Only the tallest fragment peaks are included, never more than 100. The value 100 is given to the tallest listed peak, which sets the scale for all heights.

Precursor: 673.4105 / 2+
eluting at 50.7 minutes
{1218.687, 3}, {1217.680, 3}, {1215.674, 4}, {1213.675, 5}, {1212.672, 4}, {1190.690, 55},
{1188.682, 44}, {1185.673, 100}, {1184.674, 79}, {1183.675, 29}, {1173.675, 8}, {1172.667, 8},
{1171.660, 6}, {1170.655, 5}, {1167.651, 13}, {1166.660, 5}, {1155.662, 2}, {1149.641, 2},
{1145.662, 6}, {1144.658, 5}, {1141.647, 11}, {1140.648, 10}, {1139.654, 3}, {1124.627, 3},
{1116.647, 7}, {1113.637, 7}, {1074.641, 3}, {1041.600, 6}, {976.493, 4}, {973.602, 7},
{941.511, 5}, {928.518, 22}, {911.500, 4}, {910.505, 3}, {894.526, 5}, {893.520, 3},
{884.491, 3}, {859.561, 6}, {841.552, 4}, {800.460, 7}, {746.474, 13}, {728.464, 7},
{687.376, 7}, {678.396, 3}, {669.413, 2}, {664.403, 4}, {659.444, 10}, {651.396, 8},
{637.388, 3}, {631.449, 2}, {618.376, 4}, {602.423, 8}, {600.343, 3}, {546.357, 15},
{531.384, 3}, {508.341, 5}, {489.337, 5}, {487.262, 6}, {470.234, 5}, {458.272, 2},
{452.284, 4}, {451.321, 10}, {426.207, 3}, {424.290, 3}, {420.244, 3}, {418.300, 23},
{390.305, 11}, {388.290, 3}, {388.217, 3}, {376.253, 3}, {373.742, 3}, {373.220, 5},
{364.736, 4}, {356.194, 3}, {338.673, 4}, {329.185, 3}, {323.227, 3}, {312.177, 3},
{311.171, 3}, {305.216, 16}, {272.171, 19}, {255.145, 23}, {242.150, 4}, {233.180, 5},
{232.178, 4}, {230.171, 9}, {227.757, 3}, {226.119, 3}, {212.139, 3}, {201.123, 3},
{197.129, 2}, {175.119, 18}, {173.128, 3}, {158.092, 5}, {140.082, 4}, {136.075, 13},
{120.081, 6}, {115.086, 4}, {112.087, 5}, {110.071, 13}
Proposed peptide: [TMTpro]-IQLSINTPR [0.99]
Mods: a TMTpro tag on the N-terminus
Precursor mass error: +1.1 ppm
Backbone bonds with an ion: 8 of 8
Protein's organism: Homo sapiens
Measured neutral mass: 1344.806 Da
Order taken from the database: none
Labelled peaks:
112.09	immonium R-NH3
158.09	y1-NH3
175.12	y1
255.15	y2-NH3
272.17	y2
305.22	tag ion
311.17	int(QLS-H2O)
329.19	int(QLS)
356.19	y3-NH3
373.22	y3
390.31	a1
418.30	b1
470.23	y4-NH3
487.26	y4
546.36	b2
600.34	y5
631.45	a3
659.44	b3
664.40	prec-H2O^2+
687.38	y6
728.46	b4-H2O
746.47	b4
800.46	y7
841.55	b5-H2O
859.56	b5
910.51	y8-H2O
911.50	y8-NH3
928.52	y8
973.60	b6
1074.64	b7

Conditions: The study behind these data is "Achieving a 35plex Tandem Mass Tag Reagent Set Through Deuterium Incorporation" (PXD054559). The biological material was derived from Homo sapiens. Proteins were proteolysed with trypsin. The spectra were recorded with HCD fragmentation.